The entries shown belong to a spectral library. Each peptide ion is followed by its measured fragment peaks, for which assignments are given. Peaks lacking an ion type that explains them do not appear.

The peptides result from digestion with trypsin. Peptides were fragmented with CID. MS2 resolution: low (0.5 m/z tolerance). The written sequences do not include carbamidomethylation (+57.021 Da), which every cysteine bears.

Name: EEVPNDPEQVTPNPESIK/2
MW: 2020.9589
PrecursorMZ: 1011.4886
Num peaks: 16
573.26 25 y_5+
784.34 171 y_7+
785.24 57 y_7+ M+1
833.03 999 y_15++
882.39 166 y_16++ or a_8+
885.36 219 y_8+
886.35 130 y_8+ M+1
984.50 50 y_9+
1112.47 34 y_10+
1119.42 24 b_10-H2O+
1120.39 25 b_10-NH3+
1137.36 67 b_10+
1238.46 58 b_11+
1239.54 35 b_11+ M+1
1338.55 137 y_12+
1339.63 76 y_12+ M+1
Assignment confidence: very strong, 99%